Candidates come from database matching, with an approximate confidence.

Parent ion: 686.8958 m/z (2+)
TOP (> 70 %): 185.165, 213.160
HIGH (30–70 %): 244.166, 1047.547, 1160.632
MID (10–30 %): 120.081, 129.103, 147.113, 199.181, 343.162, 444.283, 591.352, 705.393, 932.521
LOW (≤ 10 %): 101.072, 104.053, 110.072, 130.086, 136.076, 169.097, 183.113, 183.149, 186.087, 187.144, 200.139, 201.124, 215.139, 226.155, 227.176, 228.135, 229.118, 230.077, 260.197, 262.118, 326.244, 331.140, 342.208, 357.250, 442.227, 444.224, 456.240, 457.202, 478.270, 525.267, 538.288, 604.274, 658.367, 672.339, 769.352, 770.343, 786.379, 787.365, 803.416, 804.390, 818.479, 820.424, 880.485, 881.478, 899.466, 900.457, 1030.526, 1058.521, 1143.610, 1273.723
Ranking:
1. VLIDNLNFSLPK - firm
Mods: none
Molecular formula: C64H105N15O18
Mass error: +0.6 ppm
Matched intensity: 83%
Protein match: Energy-dependent translational throttle protein EttA (ettA, A0A6L9JRA0)
Position in protein: 337-348
Organism: Photorhabdus laumondii
Fragment assignments: 120.081 -> imm. F; 129.103 -> y1-H2O; 130.086 -> y1-NH3; 147.113 -> y1; 183.113 -> internal SL-H2O; 185.165 -> a2; 199.181 -> internal LI-CO; 200.139 -> internal NL-CO; 201.124 -> internal SL; 213.160 -> b2; 226.155 -> y2-H2O; 227.176 -> internal LI; 228.135 -> internal NL; 229.118 -> internal ID; 230.077 -> internal DN; 244.166 -> y2; 262.118 -> internal NF; 326.244 -> b3; 342.208 -> internal LID; 343.162 -> internal IDN; 357.250 -> y3; 444.283 -> y4; 456.240 -> internal LIDN; 457.202 -> internal DNLN; 538.288 -> b5-NH3; 591.352 -> y5; 705.393 -> y6; 818.479 -> y7; 932.521 -> y8; 1030.526 -> y9-NH3; 1047.547 -> y9; 1143.610 -> y10-NH3; 1160.632 -> y10; 1273.723 -> y11

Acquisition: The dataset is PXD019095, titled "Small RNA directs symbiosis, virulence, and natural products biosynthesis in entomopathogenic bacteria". This one is from Photorhabdus laumondii. Proteolytic enzyme: trypsin. The data come from Q Exactive.